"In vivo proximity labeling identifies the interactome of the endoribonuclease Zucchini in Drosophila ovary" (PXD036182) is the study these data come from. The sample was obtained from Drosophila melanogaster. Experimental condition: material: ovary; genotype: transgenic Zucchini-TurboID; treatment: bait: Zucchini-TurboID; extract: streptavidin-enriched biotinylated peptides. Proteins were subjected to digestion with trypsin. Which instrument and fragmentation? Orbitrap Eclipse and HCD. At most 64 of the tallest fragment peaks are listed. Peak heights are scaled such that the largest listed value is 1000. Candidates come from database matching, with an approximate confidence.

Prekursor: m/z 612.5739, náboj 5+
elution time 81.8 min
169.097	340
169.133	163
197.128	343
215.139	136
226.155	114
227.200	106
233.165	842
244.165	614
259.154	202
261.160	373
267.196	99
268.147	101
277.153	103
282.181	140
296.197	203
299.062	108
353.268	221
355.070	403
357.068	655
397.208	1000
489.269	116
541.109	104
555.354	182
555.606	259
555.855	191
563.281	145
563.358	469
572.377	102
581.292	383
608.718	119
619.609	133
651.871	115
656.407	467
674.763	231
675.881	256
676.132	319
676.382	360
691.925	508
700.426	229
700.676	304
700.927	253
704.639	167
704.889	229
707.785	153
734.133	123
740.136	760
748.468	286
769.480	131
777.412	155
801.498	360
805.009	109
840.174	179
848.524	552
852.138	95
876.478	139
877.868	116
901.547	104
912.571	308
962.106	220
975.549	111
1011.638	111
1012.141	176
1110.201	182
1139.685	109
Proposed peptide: IFPALDPSPVVVKSLLASVGNRLILSKPK (0.99)
Mods: none | Mass error: +0.4 ppm | Explained intensity: 59% | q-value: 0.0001 | Neutral mass: 3057.833 Da | Residues whose order the peaks leave open: I1-F2, P3-D6, P7-S8, S18-V19, G20-I24, L25-K27, P28-K29
Explained peaks:
* 169.10 = int. PA
* 169.13 = int. PV-CO
* 197.13 = int. PV
* 226.16 = y2-H2O
* 233.17 = a2
* 244.17 = y2
* 261.16 = b2
* 282.18 = int. PAL
* 296.20 = int. PVV
* 397.21 = int. PALD
* 555.35 = y5-NH3
* 563.36 = y10++
* 572.38 = y5
* 581.29 = int. PALDPS
* 608.72 = y17+++
* 656.41 = y12++
* 674.76 = y19+++
* 691.93 = y13++
* 707.79 = y20+++
* 740.14 = y21+++
* 748.47 = y14++
* 801.50 = y23+++
* 805.01 = y15++
* 848.52 = y16++
* 912.57 = y17++
* 962.11 = y18++
* 1011.64 = y19++
* 1012.14 = y19++ isotope